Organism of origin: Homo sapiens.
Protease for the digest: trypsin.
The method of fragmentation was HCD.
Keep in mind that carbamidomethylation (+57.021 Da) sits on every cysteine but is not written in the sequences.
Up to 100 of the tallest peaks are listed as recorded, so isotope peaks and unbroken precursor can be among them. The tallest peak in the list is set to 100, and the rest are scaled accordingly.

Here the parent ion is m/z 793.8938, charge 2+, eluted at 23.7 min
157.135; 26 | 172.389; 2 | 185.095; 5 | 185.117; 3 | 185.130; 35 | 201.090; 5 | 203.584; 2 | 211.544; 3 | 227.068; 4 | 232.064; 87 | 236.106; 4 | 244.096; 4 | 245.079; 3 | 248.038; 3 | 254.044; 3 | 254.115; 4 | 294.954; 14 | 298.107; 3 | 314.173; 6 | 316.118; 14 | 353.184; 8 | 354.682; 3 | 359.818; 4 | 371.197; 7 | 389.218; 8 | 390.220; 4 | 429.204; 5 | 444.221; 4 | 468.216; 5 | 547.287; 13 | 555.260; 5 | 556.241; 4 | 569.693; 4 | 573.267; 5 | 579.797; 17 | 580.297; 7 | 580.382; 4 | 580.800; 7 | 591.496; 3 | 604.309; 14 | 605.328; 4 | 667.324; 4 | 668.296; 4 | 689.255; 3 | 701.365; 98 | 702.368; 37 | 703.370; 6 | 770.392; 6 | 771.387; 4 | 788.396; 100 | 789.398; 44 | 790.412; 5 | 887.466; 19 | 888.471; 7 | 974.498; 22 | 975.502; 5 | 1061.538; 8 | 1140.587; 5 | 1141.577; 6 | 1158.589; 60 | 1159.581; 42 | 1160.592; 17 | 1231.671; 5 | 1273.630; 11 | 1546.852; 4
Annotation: {"389.218": "y4", "547.287": "y6", "604.309": "y7", "701.365": "y8", "788.396": "y9", "887.466": "y10", "974.498": "y11", "1061.538": "y12", "1158.589": "y13", "579.797": "y13^2", "185.130": "b2", "314.173": "b3", "429.204": "b4", "770.392": "y9-H2O", "157.135": "a2", "185.095": "int(PS)", "201.090": "int(AQ(deam))", "245.079": "int(Q(deam)D)", "316.118": "int(AQ(deam)D)", "371.197": "int(PSSV)", "390.220": "y4+i", "580.297": "y13^2+i", "580.800": "y13^2+2i", "702.368": "y8+i", "703.370": "y8+2i", "789.398": "y9+i", "888.471": "y10+i", "975.502": "y11+i"}
Proposed sequence: IAQ(deam)DPSSVSPGGTGGQK, probability 99%
Chemical formula: C65H107N19O27; Calculated monoisotopic mass: 1585.7584 Da; Bond coverage: 11 of 16; Source protein: Autophagy-related protein 9B (ATG9B, Q674R7); Observed mass: 1585.773 Da